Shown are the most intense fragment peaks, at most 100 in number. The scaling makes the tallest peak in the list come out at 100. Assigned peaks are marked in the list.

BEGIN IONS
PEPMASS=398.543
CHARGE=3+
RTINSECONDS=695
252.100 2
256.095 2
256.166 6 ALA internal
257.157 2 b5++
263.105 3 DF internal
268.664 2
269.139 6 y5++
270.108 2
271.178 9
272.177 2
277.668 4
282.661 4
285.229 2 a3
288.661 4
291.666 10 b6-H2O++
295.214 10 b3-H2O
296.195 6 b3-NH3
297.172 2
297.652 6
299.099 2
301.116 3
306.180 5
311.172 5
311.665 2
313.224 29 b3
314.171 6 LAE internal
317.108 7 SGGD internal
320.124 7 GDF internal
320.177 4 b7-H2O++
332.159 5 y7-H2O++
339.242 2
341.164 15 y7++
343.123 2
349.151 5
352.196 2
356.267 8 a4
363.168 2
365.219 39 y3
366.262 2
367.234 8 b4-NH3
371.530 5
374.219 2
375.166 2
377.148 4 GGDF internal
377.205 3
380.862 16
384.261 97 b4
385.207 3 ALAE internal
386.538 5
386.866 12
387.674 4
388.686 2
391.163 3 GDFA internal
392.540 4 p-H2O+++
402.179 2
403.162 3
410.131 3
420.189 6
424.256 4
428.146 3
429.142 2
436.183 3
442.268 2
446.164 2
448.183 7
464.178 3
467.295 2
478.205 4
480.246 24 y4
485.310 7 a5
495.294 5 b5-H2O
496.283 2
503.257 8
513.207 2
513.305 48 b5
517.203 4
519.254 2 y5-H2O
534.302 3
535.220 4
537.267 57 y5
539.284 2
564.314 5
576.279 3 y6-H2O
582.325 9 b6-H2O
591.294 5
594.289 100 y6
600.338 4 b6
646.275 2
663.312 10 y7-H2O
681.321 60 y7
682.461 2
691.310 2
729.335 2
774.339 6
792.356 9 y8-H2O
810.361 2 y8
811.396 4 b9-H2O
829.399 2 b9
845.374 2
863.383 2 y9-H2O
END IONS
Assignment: KALAESGGDFAK (99%)
Modifications: none; Monoisotopic mass: 1192.6088 Da; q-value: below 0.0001; Protein match: Elongation factor Ts (tsf, Q1D1I0); Position in protein: 25-36; Organism: Myxococcus xanthus; Precursor neutral mass: 1192.607 Da; Order not shown by the fragments: K1-L3, F10-K12

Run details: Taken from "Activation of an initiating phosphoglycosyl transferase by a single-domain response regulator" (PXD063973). Organism of origin: Myxococcus xanthus DK 1622. The proteins were cleaved with trypsin. The spectra come from Orbitrap Exploris 480, and fragmentation was by HCD.